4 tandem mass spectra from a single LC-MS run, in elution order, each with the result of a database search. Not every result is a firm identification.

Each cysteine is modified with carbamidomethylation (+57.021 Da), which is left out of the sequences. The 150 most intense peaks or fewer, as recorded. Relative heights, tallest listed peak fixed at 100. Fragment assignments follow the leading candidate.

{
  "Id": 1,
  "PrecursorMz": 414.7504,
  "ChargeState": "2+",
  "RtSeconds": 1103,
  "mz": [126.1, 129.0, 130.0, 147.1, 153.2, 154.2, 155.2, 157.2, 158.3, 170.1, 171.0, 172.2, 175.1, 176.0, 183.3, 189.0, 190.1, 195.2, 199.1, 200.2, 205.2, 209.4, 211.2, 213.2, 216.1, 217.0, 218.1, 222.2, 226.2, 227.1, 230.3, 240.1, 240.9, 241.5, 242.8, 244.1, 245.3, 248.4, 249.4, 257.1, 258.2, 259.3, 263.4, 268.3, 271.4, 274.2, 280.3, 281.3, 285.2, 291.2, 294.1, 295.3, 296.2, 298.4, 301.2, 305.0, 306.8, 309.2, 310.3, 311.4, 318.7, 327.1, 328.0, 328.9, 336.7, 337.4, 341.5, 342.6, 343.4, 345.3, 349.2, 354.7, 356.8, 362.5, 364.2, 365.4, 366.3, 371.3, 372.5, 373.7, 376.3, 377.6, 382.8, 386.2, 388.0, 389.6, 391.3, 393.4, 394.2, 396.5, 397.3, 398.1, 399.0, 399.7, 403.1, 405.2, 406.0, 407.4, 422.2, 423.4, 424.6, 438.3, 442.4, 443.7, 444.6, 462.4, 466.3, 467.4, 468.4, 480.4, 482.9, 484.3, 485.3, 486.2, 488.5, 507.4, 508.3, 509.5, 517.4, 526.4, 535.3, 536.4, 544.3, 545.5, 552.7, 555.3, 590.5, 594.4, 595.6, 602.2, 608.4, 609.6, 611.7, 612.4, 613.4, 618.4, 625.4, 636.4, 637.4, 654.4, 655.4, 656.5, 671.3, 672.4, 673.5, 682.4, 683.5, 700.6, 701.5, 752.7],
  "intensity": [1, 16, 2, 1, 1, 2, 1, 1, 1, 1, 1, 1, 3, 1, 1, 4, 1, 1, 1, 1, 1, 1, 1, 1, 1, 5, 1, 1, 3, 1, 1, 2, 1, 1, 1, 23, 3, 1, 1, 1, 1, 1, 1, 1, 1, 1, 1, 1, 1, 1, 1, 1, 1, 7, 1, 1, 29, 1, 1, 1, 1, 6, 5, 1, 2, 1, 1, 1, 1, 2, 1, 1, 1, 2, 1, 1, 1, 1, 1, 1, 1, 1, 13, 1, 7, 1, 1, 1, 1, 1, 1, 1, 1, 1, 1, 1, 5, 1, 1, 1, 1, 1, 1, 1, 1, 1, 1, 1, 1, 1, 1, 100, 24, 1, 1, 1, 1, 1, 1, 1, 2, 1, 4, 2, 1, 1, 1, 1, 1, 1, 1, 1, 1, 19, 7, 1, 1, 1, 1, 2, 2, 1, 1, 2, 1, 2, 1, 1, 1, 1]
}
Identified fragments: 175.1 y1 +R, 345.3 y3 +AV, 484.3 b4, 654.4 b6 +AV, 327.1 y3-H2O, 240.1 b2-H2O, 406.0 precursor-H2O++, 485.3 b4 isotope
Putative peptide: EQILAVR
Confidence in the match: 0.25
Alternative assignments: none found
Observed mass: 827.486 Da

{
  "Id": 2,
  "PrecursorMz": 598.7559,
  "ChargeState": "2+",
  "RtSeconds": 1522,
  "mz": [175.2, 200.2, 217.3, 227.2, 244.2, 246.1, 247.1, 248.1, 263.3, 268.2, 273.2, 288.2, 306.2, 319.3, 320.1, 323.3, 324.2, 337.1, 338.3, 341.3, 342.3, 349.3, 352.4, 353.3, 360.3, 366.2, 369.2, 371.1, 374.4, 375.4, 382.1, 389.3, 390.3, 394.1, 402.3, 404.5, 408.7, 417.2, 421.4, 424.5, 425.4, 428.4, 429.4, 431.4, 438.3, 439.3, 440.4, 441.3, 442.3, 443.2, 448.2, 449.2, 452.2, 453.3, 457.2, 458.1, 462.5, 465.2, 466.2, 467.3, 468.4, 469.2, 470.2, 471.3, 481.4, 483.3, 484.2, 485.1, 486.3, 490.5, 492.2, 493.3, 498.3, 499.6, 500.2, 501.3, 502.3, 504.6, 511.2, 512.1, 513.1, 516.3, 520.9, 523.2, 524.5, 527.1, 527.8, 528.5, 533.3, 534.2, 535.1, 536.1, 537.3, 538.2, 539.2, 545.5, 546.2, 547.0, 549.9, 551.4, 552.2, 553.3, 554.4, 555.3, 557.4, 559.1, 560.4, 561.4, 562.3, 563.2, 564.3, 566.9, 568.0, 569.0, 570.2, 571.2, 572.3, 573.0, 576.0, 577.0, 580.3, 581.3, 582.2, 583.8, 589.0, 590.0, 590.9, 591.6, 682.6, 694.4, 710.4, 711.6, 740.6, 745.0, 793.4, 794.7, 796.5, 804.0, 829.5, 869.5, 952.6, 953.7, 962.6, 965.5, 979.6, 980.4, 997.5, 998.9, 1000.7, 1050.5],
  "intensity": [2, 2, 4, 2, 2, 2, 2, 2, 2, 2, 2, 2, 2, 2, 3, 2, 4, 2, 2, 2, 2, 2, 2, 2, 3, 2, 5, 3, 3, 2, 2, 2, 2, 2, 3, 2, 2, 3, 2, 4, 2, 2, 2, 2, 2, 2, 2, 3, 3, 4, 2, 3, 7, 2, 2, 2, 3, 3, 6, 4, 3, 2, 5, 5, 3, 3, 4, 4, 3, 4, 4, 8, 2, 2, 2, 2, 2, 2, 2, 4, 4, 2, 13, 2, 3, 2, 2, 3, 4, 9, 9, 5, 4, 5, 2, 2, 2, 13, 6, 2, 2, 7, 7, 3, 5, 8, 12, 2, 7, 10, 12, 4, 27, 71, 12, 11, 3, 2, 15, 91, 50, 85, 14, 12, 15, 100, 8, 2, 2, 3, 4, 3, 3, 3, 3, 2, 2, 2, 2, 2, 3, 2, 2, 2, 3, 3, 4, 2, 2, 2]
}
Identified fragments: none made
Putative peptide: unidentified
Observed mass: 1195.497 Da

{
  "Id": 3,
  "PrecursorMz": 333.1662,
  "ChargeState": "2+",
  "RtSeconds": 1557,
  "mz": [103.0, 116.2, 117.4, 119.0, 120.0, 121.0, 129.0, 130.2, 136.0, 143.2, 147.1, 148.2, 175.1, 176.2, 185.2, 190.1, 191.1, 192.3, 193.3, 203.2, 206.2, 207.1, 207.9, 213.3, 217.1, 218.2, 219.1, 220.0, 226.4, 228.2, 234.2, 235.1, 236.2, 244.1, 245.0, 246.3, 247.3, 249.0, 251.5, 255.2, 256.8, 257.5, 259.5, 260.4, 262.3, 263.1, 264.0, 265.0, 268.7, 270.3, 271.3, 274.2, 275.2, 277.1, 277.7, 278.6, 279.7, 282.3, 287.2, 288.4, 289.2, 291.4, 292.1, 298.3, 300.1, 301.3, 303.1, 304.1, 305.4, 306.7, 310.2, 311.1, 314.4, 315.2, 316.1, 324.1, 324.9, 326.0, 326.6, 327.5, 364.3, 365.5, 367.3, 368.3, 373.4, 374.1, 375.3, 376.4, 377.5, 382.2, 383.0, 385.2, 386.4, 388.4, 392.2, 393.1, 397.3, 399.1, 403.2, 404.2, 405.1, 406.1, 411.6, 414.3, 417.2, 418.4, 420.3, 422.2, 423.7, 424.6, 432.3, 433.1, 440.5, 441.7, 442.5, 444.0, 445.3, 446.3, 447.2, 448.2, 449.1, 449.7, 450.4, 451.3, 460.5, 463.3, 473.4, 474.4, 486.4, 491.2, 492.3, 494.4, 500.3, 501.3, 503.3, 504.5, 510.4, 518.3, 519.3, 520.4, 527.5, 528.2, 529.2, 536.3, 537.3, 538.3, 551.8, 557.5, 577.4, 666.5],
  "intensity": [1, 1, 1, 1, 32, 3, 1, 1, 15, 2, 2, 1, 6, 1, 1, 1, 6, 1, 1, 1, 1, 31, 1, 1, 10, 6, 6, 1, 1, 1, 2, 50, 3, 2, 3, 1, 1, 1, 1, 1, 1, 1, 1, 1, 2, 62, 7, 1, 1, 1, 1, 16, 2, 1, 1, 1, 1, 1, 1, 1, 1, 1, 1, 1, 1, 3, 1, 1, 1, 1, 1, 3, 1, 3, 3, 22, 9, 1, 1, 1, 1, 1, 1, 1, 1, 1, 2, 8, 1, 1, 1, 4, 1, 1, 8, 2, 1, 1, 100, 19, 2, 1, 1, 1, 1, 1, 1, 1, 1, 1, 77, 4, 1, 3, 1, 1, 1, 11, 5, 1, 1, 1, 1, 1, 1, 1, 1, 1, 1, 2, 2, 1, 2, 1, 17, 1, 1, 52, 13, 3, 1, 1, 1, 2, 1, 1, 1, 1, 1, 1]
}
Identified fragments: none made
Putative peptide: no reliable match
Observed mass: 664.318 Da

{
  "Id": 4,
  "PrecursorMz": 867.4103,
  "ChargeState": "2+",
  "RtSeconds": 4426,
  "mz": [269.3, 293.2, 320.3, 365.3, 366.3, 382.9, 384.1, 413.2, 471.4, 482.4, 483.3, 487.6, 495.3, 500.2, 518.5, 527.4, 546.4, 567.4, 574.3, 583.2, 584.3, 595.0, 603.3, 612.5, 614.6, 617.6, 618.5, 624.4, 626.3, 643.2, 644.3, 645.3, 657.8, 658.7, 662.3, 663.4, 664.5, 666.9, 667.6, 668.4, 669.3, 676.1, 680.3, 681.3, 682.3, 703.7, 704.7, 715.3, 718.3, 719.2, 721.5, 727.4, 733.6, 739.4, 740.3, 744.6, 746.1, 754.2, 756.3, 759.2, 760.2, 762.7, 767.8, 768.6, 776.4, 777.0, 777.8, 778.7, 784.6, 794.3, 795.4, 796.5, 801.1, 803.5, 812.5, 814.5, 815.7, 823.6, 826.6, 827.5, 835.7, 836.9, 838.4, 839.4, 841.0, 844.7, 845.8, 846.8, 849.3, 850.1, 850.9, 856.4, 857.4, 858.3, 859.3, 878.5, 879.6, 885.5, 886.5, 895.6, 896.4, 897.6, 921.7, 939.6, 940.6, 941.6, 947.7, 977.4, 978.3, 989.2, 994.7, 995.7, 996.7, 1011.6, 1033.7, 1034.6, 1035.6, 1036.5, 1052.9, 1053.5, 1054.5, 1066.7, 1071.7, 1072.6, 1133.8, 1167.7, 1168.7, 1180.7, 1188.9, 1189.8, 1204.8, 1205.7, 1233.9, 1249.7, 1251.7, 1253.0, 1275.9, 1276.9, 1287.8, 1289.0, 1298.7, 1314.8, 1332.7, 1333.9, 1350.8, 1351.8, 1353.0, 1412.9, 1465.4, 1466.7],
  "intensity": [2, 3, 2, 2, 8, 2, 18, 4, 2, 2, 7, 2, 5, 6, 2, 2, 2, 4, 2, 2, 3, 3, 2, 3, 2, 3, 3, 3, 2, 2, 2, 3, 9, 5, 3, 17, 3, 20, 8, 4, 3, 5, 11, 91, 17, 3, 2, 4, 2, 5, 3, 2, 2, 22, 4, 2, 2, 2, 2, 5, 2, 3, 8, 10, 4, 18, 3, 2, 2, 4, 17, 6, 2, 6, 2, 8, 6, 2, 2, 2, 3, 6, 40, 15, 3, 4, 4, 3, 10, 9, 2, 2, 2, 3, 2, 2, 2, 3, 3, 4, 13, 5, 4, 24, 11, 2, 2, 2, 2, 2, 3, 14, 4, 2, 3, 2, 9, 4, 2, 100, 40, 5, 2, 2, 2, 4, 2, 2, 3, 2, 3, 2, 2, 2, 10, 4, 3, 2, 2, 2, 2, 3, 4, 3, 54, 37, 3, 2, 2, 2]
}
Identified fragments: none made
Putative peptide: no peptide assigned
Observed mass: 1732.806 Da

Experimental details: Organism: Thermaerobacillus caldiproteolyticus. Sample conditions: strain: 1A02591; material: culture supernatant (secretome); medium: casein medium (0.3% casein, 0.2% yeast extract, artificial seawater, pH 7.5); time: 12 h growth at 55°C; extract: TCA/acetone precipitated proteins, trypsin digest; genome: JAEILW000000000. Proteolytic enzyme: trypsin. Data were collected with CID fragmentation on LTQ Orbitrap Elite. Expect fragment mass errors of up to 0.5 m/z.